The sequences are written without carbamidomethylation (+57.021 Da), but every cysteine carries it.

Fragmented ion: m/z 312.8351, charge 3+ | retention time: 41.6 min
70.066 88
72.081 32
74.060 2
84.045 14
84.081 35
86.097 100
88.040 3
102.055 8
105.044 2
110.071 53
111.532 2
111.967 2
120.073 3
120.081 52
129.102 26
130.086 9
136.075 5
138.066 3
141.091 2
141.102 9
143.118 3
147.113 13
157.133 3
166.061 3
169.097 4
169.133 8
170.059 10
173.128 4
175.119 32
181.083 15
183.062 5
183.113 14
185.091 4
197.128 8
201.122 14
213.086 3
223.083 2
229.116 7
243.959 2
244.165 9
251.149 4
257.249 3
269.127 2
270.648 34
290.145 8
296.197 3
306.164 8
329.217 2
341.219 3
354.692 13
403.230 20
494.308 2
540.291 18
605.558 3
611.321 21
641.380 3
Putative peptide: LDPAHLDR - very high, 99%
Bond coverage: 6 of 7
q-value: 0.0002
Protein: Nondiscriminating glutamyl-tRNA synthetase EARS2, mitochondrial (MEDL_27863, A0A8S3RYE7)
Order taken from the database: L1-D2
Fragment matches: 175.12 y1+ | 290.15 y2+ | 403.23 y3+ | 540.29 y4+ | 270.65 y4++ | 611.32 y5+ | 306.16 y5++ | 354.69 y6++ | 229.12 b2+ | 201.12 a2+ | 141.10 int PA-CO | 169.10 int PA | 185.09 int DP-CO | 213.09 int DP | 251.15 int HL | 70.07 imm P | 86.10 imm L/I | 88.04 imm D | 110.07 imm H

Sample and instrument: The material is from Mytilus edulis. Recorded for this sample: material: digestive gland mitochondria; extract: phosphoprotein enrichment; treatment: normoxic control. Digestion was done with trypsin. What were the spectra measured on? Q Exactive.